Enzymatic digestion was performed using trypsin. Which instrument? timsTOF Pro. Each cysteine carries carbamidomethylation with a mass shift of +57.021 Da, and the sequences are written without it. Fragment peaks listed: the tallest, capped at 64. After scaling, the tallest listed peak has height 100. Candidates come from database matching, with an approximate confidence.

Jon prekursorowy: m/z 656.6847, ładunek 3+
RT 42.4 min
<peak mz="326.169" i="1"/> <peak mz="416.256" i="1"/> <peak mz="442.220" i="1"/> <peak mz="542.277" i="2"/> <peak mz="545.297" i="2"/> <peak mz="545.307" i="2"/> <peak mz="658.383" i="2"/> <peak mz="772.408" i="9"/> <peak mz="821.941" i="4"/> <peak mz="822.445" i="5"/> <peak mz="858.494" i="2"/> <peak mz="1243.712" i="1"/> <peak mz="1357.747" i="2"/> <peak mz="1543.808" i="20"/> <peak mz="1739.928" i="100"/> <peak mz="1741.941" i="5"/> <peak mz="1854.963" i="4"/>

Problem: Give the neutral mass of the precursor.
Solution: 1967.032 Da, calculated as (m/z − 1.00728) × 3.

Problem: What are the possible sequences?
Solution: LDPVGEDRVESLLEQIR
Estimated probability: 99%

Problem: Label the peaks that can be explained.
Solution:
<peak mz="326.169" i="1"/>[b3] <peak mz="416.256" i="1"/>[y3] <peak mz="442.220" i="1"/>[unknown] <peak mz="542.277" i="2"/>[unknown] <peak mz="545.297" i="2"/>[unknown] <peak mz="545.307" i="2"/>[y4] <peak mz="658.383" i="2"/>[y5] <peak mz="772.408" i="9"/>[y13++] <peak mz="821.941" i="4"/>[y14++] <peak mz="822.445" i="5"/>[y14++ iso1] <peak mz="858.494" i="2"/>[y7] <peak mz="1243.712" i="1"/>[unknown] <peak mz="1357.747" i="2"/>[y11] <peak mz="1543.808" i="20"/>[y13] <peak mz="1739.928" i="100"/>[y15] <peak mz="1741.941" i="5"/>[unknown] <peak mz="1854.963" i="4"/>[y16]

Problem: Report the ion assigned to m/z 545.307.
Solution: Peak at m/z 545.307, assigned y4: the last 4 residues (EQIR), charge 1+.

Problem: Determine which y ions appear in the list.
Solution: y3, y4, y5, y7, y11, y13, y14, y15 and y16.

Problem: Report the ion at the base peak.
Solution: Peak at m/z 1739.928, assigned y15: the last 15 residues (PVGEDRVESLLEQIR), charge 1+.